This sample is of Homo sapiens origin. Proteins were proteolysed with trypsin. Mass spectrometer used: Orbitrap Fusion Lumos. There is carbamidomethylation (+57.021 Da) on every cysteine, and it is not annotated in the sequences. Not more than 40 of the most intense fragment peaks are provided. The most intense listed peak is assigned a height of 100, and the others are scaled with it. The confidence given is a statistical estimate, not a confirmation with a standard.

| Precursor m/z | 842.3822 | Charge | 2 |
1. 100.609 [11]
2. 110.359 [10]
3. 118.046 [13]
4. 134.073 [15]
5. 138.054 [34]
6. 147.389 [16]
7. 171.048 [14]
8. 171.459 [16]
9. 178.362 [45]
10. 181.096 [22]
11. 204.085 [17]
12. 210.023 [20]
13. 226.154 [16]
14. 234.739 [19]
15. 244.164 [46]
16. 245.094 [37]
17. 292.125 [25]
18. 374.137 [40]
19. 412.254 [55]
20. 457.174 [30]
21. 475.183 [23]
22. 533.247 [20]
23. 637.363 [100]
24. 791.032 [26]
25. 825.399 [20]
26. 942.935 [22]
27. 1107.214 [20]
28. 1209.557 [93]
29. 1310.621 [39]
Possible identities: {"M[Oxidation]PETPTGDSDPQPAPK": 0.85}
Modifications: oxidation on M1
Precursor mass error: +2.4 ppm
Intensity explained: 58%
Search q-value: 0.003
Termini: one end was not made by the enzyme
Stretches of unproven order: M1-P2, P5-D10, P11-Q12, P13-A14, P15-K16
Ions assigned: {"181.096": "b2-CH4SO+", "226.154": "y2-H2O+", "244.164": "y2+", "245.094": "b2+", "374.137": "b3+", "412.254": "y4+", "457.174": "b4-H2O+", "475.183": "b4+", "637.363": "y6+", "1209.557": "y12+", "1310.621": "y13+"}